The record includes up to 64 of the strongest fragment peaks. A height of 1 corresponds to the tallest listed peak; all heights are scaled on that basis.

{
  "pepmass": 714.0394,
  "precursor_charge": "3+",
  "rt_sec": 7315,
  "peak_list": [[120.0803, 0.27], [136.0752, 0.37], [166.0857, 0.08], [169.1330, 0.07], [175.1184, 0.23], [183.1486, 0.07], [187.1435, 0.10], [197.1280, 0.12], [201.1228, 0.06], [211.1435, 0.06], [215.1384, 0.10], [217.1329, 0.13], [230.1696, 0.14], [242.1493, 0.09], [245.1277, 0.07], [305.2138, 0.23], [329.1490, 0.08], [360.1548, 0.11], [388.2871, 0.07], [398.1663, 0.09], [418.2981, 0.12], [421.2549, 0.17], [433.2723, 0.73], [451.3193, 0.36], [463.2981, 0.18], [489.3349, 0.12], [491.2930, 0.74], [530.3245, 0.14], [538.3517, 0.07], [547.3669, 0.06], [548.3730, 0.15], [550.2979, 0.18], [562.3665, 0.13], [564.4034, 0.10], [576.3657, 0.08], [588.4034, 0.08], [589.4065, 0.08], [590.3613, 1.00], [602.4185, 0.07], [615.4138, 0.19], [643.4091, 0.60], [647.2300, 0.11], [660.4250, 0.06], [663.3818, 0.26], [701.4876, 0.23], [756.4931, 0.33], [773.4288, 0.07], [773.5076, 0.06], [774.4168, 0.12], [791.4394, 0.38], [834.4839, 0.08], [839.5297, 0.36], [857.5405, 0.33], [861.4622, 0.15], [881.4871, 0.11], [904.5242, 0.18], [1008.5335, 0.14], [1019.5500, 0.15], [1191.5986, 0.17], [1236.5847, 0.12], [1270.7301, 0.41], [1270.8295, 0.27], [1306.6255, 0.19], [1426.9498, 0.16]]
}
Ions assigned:
175.1184	y1
421.2549	y3
550.2979	y4
663.3818	y5
791.4394	y6
904.5242	y7
1019.5500	y8
1191.5986	y10
1306.6255	y11
491.2930	b1
590.3613	b2
834.4839	b4
1236.5847	b8
773.4288	y6-H2O
774.4168	y6-NH3
463.2981	a1
562.3665	a2
360.1548	internal PFD
647.2300	internal PFDGDD
120.0803	immonium F
305.2138	tag ion
First choice: (+304.21)-WVPFDGDDIQLEFVR
Probability: 0.99
Mods: a TMTpro tag on the N-terminus | Formula: C94[13C]7H147N21[15N]2O28 | Calculated monoisotopic mass: 2139.0961 Da | Bonds covered: 11 of 14 | Protein match: Dolichyl-diphosphooligosaccharide--protein glycosyltransferase 48 kDa subunit (Ddost, O54734) | Precursor neutral mass: 2139.096 Da | Stretches of unproven order: P3-F4, G6-D7, F13-V14

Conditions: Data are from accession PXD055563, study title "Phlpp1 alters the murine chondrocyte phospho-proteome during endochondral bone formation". Sample source (organism): Mus musculus. The sample: material: chondrocytes; extract: total protein (unenriched); fraction: 04. Protein digestion was performed with trypsin. Run on Orbitrap Fusion Lumos.